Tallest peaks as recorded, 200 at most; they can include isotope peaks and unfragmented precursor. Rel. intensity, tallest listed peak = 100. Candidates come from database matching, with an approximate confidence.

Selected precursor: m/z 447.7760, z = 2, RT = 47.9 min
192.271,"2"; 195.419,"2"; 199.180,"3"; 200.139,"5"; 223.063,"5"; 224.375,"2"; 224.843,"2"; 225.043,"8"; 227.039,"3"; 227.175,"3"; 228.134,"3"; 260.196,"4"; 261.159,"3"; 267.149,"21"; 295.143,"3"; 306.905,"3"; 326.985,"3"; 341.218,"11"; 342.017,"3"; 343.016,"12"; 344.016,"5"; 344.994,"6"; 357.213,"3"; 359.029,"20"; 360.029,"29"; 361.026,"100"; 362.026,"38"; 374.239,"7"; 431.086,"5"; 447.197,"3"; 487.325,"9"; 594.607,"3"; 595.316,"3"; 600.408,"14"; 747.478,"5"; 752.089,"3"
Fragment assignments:
y2: 260.196
y3: 374.239
y4: 487.325
y5: 600.408
y6: 747.478
b2: 295.143
y3-NH3: 357.213
a2: 267.149
internal-ILN: 341.218
ID: FFILNIK - 0.99
Chemical formula: C46H71N9O9
Monoisotopic mass: 893.5375 Da
Precursor error: -0.0 ppm
Explained intensity: 22%
Backbone bonds with an ion: 5 of 6
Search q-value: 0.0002
Organism: Chlorobaculum tepidum
Neutral mass: 893.537 Da
Order taken from the database: I6-K7

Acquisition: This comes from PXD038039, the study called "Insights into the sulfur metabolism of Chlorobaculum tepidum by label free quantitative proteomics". In terms of species, the sample is from Chlorobaculum tepidum TLS. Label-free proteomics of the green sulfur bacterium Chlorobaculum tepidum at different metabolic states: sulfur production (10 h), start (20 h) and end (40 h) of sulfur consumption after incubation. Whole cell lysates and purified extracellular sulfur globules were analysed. Sample details: material: extracellular sulfur globules; time: 20 hours post incubation. The protease used was trypsin. Peptide fragmentation: HCD.